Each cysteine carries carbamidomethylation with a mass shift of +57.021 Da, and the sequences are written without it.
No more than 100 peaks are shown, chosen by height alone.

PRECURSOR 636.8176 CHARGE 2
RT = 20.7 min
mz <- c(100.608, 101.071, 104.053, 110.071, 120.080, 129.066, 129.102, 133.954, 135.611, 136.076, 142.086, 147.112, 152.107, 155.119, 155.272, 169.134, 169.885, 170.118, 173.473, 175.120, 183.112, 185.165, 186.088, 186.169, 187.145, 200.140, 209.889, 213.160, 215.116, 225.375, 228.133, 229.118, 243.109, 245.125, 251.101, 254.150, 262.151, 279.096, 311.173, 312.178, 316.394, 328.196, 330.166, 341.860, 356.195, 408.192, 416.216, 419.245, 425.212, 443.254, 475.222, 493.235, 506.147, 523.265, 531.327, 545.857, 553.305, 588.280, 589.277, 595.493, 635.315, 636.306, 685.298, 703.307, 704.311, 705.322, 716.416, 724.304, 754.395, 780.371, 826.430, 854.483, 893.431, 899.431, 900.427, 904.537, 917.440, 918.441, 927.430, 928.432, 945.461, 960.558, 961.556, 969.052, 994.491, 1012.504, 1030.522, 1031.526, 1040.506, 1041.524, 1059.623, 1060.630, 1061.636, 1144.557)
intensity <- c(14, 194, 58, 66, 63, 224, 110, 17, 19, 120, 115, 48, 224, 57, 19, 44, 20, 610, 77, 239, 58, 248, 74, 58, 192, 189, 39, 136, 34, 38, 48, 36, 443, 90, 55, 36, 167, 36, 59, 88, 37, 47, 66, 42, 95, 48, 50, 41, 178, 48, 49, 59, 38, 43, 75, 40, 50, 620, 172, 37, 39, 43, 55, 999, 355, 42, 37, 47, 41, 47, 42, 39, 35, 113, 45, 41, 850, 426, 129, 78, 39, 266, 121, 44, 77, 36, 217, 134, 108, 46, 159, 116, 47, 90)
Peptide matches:
* GANLK(hib)DYYSR (high)
Mods: hydroxyisobutyrylation on K5
Chemical formula: C56H85N15O19
Theoretical neutral mass: 1271.6146 Da
Error: +4.7 ppm
Matched intensity: 57%
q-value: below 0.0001
Protein match: ATP-dependent RNA helicase A (Dhx9, O70133)
Residues: 144-153
Organism: Mus musculus
Neutral mass: 1271.621 Da
Peak assignments: 703.307 = y5+; 917.440 = y6+; 588.280 = y4+; 243.109 = b3+; 918.441 = y6+ M+1; 704.311 = y5+ M+1; 175.120 = y1+; 129.066 = b2+; 1030.522 = y7+; 101.071 = a2+; 200.140 = internal-NL-CO; 425.212 = y3+; 262.151 = y2+; 1031.526 = y7+ M+1; 136.076 = Y immonium; 899.431 = y6-H2O+; 356.195 = b4+; 1144.557 = y8+; 245.125 = y2-NH3+; 186.088 = internal-AN; 330.166 = internal-K(hib)D; 251.101 = internal-YS; 685.298 = y5-H2O+; 553.305 = b5-NH3+; 408.192 = y3-NH3+; 228.133 = internal-NL; 443.254 = internal-LK(hib)D; 328.196 = a4+; 900.427 = y6-H2O+ M+1; 1012.504 = y7-H2O+; 279.096 = internal-DY; 215.116 = a3+

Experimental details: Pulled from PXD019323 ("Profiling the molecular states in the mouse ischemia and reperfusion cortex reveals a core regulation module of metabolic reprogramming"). Source species: Mus musculus. The proteins had been digested by trypsin. Instrument: Q Exactive Plus (fragmentation by HCD).